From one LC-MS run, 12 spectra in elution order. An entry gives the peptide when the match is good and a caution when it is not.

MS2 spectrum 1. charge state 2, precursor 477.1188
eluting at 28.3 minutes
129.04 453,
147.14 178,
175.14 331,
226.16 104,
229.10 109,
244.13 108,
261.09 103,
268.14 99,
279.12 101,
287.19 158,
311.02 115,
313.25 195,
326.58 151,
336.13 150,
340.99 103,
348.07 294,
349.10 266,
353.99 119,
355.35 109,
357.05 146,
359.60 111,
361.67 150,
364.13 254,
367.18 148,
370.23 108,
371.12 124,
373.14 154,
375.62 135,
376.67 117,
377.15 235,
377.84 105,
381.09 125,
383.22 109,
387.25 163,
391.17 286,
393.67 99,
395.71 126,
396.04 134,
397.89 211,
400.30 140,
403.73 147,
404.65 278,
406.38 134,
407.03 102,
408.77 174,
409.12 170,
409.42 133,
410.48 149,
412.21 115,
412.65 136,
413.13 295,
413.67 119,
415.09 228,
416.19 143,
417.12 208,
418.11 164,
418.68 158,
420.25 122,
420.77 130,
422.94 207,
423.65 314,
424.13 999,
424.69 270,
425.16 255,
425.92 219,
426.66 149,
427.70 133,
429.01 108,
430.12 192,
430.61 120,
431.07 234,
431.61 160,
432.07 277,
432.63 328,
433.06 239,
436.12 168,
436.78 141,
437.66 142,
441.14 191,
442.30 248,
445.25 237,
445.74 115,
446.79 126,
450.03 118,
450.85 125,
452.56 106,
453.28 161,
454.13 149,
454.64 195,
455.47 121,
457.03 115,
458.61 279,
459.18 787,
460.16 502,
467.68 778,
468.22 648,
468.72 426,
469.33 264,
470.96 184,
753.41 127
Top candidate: unidentified
Neutral mass: 952.223 Da

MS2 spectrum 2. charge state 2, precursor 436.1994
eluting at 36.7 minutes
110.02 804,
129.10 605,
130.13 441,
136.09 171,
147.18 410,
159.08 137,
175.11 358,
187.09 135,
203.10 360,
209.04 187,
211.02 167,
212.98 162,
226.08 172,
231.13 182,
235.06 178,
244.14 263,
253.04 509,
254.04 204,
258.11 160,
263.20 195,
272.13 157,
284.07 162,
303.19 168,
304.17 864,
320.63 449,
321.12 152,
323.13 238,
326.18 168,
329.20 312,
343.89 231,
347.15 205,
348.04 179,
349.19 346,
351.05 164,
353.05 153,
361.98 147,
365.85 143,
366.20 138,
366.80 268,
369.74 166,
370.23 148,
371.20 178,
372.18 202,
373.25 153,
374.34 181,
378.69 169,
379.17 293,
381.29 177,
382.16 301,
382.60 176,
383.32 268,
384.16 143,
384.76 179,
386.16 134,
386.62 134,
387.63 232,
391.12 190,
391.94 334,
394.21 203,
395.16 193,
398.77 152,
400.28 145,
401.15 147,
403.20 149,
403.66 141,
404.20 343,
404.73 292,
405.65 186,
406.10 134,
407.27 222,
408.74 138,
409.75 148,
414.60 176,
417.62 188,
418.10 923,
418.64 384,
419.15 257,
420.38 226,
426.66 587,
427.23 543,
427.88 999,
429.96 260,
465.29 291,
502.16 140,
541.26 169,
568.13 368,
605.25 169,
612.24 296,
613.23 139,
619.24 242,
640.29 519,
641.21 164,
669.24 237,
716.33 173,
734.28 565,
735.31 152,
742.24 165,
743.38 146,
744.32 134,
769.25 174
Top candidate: HDISDER, probability 80%; something unlisted, probability 20%
Neutral mass: 870.384 Da
Matched peaks:
ion	m/z
y1	175.11
b2-H2O	235.06
b2	253.04
y2	304.17
b3	366.20
y3-H2O	401.15
y3	419.15
prec-H2O^2	427.23
b5	568.13
y5	619.24
y6-H2O	716.33
y6	734.28
y6 M+1	735.31

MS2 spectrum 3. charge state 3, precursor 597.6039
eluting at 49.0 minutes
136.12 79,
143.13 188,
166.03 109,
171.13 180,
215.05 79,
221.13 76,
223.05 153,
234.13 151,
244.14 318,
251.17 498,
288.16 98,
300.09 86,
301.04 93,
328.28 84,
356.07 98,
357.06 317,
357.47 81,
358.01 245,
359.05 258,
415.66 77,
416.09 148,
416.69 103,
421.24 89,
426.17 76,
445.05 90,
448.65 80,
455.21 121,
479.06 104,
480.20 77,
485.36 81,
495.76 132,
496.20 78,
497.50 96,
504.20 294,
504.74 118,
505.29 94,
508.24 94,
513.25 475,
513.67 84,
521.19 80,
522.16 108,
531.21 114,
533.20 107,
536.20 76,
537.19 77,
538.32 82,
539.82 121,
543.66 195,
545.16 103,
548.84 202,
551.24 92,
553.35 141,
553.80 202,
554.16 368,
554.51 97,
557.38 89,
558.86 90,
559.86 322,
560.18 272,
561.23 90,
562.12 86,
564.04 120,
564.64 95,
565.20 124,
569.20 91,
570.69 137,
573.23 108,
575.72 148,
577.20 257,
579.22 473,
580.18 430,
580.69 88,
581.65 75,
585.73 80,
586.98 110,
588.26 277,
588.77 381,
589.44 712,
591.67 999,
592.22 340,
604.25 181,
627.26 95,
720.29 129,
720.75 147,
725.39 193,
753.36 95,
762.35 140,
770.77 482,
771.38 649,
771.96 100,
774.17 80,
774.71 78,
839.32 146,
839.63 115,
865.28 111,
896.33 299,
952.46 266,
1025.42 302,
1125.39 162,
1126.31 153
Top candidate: no peptide assigned
Neutral mass: 1789.790 Da

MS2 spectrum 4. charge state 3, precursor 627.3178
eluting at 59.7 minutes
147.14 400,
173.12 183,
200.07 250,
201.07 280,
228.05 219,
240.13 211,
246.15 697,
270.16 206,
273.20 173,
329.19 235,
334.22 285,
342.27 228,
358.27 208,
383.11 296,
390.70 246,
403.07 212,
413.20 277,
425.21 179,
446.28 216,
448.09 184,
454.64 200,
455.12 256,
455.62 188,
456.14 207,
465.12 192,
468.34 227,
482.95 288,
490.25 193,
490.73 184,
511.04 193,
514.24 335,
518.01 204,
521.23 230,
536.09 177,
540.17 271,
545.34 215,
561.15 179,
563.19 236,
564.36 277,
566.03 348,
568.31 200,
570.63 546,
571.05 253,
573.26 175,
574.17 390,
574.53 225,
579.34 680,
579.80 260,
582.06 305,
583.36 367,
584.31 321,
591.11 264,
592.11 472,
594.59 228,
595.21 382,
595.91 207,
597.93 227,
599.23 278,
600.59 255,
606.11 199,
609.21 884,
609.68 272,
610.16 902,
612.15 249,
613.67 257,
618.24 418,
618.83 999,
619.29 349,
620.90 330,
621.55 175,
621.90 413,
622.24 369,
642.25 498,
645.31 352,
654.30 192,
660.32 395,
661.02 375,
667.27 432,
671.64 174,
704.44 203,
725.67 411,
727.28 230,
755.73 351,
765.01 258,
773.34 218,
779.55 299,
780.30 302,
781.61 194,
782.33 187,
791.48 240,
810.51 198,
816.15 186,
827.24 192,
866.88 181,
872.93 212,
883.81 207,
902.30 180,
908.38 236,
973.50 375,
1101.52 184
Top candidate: no confident match
Neutral mass: 1878.932 Da

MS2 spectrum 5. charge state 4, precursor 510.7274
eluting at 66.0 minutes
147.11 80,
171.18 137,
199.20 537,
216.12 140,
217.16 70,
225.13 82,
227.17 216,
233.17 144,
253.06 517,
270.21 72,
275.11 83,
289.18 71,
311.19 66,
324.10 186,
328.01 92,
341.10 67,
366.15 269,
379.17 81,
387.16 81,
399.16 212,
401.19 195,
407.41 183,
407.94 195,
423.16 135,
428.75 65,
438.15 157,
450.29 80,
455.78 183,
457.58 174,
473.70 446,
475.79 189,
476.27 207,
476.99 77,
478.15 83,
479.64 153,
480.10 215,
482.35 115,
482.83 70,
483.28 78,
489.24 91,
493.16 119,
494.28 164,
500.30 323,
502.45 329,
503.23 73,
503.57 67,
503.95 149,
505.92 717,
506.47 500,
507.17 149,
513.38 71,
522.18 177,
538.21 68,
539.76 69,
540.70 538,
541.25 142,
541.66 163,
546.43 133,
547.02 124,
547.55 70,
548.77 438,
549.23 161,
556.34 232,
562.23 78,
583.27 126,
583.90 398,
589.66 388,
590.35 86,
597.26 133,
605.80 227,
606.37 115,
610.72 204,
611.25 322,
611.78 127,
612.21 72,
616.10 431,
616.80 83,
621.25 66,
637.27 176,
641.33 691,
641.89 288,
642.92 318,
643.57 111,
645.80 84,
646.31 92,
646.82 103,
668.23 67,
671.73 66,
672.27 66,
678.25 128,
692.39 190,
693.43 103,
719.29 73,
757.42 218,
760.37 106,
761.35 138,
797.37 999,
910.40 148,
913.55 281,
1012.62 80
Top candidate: unknown
Neutral mass: 2038.880 Da

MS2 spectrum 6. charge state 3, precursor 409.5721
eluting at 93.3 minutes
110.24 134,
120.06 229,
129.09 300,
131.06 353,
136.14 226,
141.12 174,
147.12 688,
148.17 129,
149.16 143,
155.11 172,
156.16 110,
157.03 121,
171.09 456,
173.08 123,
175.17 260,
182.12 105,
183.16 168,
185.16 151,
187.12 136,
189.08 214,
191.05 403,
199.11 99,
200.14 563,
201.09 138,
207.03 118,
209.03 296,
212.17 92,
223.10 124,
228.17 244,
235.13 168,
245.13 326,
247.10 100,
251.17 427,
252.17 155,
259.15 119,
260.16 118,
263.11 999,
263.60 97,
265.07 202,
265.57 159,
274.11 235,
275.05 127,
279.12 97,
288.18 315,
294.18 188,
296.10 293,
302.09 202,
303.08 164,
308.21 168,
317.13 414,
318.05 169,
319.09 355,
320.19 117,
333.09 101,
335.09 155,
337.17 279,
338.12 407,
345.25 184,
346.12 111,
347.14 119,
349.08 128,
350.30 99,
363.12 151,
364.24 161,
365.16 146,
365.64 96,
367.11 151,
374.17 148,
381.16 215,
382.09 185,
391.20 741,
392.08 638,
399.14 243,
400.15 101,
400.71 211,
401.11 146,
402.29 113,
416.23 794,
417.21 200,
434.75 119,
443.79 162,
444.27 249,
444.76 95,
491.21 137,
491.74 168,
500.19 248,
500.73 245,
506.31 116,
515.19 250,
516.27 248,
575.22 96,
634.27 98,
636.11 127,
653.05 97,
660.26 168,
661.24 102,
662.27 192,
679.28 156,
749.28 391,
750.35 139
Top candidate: NILHSFVQLR, probability 95%
Formula: C56H91N17O14
Neutral mass: 1225.694 Da
Matched peaks:
ion	m/z
immonium F	120.06
y1	175.17
a2	200.14
b2	228.17
y2	288.18
y3	416.23
y3 M+1	417.21
y7^2	443.79
y4	515.19
y5	662.27
y6	749.28
y6 M+1	750.35

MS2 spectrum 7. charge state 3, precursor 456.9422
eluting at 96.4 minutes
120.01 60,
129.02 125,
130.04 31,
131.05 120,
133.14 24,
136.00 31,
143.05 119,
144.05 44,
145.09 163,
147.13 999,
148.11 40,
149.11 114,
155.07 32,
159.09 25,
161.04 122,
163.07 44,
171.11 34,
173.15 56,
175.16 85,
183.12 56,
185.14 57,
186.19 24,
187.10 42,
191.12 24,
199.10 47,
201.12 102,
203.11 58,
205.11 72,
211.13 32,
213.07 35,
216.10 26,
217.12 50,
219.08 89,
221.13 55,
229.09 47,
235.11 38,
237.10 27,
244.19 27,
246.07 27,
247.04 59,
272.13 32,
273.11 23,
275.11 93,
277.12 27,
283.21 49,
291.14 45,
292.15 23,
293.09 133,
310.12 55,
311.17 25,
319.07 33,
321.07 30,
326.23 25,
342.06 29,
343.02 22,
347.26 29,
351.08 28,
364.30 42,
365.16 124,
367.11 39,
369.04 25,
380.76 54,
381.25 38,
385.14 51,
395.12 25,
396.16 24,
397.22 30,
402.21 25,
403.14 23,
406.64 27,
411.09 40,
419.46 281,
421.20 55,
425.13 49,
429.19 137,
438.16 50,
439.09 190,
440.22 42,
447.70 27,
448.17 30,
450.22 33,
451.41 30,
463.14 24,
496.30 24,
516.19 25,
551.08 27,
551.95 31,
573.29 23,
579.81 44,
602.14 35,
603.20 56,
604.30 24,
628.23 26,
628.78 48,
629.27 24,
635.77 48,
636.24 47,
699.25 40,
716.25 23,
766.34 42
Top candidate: LPGLIDVHVHLR, probability 55%; something unlisted, probability 45%
Neutral mass: 1367.805 Da
Matched peaks:
ion	m/z
y2^2	145.09
y1	175.16
b2	211.13
y11^3	419.46
y7-H2O^2	429.19

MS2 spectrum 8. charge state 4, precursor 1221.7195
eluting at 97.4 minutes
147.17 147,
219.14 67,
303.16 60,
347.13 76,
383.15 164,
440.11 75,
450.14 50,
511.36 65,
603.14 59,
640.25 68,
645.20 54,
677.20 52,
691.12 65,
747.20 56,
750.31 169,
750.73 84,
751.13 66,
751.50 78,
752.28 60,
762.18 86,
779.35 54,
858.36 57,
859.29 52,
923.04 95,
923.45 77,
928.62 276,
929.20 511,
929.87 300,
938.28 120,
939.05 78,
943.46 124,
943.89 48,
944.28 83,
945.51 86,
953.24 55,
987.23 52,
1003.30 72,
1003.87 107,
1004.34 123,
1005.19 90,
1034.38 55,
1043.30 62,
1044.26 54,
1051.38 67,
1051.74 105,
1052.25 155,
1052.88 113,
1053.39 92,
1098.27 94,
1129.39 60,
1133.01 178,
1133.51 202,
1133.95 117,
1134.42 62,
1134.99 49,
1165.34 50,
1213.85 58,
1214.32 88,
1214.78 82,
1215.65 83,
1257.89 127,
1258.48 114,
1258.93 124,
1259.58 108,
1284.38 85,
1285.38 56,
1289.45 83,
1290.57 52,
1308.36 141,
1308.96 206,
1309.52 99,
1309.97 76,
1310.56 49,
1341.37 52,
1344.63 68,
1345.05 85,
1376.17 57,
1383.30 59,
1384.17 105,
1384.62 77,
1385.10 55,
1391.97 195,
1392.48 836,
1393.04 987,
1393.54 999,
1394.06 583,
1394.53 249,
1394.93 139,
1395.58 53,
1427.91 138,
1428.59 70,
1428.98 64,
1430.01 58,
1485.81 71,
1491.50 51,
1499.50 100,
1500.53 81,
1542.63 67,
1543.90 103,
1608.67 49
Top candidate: not identified
Neutral mass: 4882.849 Da

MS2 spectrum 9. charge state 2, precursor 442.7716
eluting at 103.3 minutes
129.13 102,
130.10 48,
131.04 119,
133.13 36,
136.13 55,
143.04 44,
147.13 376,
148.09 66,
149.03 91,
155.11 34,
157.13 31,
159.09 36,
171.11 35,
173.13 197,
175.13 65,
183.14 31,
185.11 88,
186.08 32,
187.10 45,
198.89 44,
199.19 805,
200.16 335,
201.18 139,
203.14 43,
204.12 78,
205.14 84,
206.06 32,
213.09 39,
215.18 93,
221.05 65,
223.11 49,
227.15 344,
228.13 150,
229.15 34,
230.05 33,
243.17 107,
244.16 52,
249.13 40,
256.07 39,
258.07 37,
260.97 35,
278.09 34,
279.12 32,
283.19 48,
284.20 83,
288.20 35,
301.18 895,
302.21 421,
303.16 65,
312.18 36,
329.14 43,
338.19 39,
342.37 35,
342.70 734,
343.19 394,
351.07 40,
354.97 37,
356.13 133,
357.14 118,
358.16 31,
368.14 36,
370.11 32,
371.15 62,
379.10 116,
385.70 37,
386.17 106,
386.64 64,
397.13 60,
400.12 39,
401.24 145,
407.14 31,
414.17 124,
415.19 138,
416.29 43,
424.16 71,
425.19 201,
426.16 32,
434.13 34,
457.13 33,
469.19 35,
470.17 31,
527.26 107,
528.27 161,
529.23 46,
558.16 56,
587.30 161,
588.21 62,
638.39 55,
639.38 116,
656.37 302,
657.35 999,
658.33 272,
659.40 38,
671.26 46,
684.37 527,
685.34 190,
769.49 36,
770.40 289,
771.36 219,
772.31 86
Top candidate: none found
Neutral mass: 883.529 Da

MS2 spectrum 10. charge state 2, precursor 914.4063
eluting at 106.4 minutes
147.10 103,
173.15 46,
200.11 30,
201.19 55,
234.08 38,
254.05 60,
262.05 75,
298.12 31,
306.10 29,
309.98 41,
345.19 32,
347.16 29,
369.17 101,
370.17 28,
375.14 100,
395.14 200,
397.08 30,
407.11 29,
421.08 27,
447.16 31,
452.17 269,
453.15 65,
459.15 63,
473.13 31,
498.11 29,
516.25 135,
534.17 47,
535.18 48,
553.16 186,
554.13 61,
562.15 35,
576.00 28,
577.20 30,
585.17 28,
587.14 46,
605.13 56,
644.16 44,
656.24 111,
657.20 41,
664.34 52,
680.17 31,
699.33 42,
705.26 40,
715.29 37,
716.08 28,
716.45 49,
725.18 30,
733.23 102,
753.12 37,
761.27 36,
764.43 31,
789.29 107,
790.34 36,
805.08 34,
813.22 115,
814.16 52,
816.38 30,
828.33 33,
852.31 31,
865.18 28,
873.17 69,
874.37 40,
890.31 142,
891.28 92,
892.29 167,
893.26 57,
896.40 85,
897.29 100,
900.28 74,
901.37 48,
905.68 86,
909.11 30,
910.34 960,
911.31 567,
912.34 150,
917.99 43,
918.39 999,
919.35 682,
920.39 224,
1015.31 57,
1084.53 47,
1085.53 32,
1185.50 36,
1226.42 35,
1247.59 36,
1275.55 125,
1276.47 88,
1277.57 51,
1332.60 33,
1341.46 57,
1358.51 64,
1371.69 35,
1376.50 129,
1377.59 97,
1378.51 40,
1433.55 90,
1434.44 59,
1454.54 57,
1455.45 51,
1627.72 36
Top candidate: no reliable match
Neutral mass: 1826.798 Da

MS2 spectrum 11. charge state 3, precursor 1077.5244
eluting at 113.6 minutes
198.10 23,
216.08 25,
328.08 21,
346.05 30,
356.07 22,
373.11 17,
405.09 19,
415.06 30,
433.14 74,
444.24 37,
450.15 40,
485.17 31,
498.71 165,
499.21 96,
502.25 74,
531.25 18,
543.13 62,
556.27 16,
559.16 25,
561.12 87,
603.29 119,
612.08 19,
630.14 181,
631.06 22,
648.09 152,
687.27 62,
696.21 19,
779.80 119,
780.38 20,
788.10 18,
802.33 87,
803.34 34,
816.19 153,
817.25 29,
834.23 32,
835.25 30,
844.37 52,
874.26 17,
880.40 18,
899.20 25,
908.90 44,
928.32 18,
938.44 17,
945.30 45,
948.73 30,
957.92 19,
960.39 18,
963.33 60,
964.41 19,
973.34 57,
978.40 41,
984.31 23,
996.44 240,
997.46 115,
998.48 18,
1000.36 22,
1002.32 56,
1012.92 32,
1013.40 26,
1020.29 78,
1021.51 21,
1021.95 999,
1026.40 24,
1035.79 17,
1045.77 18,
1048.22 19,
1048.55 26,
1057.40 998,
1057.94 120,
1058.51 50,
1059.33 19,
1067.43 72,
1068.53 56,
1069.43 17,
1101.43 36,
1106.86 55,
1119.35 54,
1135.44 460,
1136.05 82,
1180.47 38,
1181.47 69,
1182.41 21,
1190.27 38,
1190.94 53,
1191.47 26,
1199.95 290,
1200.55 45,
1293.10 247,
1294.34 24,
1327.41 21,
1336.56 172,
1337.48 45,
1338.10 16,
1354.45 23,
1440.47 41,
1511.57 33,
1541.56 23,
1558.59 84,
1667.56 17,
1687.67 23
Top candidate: no confident match
Neutral mass: 3229.551 Da

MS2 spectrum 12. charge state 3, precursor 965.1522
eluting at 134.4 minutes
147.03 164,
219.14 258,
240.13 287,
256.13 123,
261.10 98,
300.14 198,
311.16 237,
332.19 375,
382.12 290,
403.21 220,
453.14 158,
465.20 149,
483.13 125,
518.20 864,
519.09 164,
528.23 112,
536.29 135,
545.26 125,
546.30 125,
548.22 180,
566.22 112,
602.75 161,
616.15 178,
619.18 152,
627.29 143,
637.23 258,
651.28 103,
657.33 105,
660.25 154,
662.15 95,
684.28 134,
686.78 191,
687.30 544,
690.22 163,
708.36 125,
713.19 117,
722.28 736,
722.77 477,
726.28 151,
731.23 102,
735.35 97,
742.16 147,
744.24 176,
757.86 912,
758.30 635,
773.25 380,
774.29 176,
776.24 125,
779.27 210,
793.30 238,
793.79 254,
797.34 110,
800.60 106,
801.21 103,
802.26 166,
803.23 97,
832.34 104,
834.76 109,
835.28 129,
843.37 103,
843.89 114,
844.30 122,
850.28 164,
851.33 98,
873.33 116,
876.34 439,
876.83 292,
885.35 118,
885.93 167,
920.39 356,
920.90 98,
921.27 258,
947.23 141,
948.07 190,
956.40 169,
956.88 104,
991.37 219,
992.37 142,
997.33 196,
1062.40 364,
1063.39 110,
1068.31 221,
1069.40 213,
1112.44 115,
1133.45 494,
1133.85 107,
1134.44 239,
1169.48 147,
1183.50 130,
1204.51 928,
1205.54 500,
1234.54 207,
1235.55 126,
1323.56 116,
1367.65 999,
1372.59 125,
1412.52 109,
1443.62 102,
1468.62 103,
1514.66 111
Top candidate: not identified
Neutral mass: 2892.435 Da

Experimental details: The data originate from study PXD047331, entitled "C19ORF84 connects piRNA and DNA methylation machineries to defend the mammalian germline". Species: Mus musculus. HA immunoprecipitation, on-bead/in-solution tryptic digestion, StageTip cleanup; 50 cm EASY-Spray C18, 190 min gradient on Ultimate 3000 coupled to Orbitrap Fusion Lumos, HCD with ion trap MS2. Digested with trypsin. Instrument: Orbitrap Fusion Lumos; fragmentation: HCD. Low-resolution MS/MS; allow 0.5 m/z on fragment masses.